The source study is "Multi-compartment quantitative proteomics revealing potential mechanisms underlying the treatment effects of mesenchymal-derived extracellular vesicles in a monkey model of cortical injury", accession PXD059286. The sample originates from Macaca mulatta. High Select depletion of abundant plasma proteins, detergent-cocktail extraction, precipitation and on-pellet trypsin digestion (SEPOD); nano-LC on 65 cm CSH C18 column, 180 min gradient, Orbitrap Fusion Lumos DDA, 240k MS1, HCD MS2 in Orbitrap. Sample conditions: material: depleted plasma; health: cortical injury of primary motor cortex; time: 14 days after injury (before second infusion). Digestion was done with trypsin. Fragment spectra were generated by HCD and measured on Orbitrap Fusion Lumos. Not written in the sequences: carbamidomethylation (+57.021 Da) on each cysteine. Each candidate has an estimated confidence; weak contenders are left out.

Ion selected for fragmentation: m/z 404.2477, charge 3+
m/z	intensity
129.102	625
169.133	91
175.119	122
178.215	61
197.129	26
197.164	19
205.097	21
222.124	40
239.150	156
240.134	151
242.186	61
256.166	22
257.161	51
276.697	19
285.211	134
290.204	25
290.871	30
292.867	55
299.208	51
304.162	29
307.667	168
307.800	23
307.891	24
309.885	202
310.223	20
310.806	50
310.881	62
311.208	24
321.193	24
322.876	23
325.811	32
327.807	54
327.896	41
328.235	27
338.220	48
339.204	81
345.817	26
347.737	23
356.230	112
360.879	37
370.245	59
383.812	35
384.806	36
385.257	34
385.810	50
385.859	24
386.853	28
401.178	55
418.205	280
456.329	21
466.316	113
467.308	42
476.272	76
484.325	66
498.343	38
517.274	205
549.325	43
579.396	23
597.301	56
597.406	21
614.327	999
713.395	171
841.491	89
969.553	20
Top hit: LKQKVPVNER
Confidence in the match: 0.99
Mods: none
Molecular formula: C53H95N17O15
Theoretical neutral mass: 1209.7194 Da
Bond coverage: 9 of 9
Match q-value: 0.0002
Labelled peaks: y(1) = 175.119 | y(2) = 304.162 | y(3) = 418.205 | y(4) = 517.274 | y(5) = 614.327 | y(5)^2+ = 307.667 | y(6) = 713.395 | y(7) = 841.491 | y(8) = 969.553 | y(9)^2+ = 549.325 | b(2) = 242.186 | b(3) = 370.245 | b(4) = 498.343 | b(5) = 597.406 | b(5)^2+ = 299.208 | b(6)^2+ = 347.737 | y(3)-17 = 401.178 | y(5)-17 = 597.301 | y(8)-18^2+ = 476.272 | b(5)-18 = 579.396 | b(5)-18^2+ = 290.204 | VP-28 internal = 169.133 | VP internal = 197.129 | KQ internal = 257.161 | QKV internal = 356.230 | KQK internal = 385.257 | KQKV internal = 484.325